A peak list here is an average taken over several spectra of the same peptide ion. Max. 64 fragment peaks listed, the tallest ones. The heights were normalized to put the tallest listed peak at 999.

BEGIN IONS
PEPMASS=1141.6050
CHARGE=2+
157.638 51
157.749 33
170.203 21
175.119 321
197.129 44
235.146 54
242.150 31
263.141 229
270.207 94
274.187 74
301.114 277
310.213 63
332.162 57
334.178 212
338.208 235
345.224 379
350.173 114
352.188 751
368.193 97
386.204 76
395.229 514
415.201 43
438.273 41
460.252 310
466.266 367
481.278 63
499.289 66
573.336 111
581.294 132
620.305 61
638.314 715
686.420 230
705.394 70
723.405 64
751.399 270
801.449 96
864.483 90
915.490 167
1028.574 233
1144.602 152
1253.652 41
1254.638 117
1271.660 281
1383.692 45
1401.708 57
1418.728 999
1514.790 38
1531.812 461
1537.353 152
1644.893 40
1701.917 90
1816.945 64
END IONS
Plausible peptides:
- Q[-17.0265]IIGADGLIFQDLNDLIDAVR: 0.99
Calculated monoisotopic mass: 2281.1954 Da
Source protein: Amidophosphoribosyltransferase (purF, P0AG16)
Protein positions: 428-448
Species: Escherichia coli
Order not shown by the fragments: Q1-I3, Q11-D12
Assignments: 175.119 -> y(1)+, 197.129 -> a(2)+, 242.150 -> internal IGA, 274.187 -> y(2)+, 301.114 -> internal GADG, 310.213 -> a(3)+, 338.208 -> b(3)+, 345.224 -> y(3)+, 395.229 -> b(4)+, 438.273 -> a(5)+, 460.252 -> y(4)+, 466.266 -> b(5)+, 573.336 -> y(5)+, 581.294 -> b(6)+, 620.305 -> b(7)-H2O+, 638.314 -> b(7)+, 686.420 -> y(6)+, 723.405 -> a(8)+, 751.399 -> b(8)+, 801.449 -> y(7)+, 864.483 -> b(9)+, 915.490 -> y(8)+, 1028.574 -> y(9)+, 1253.652 -> y(11)-H2O+, 1254.638 -> b(12)+, 1271.660 -> y(11)+, 1401.708 -> y(12)-NH3+, 1418.728 -> y(12)+, 1514.790 -> y(13)-NH3+, 1531.812 -> y(13)+, 1644.893 -> y(14)+, 1701.917 -> y(15)+, 1816.945 -> y(16)+

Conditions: In terms of species, the sample is from Escherichia coli. Which fragmentation method? HCD.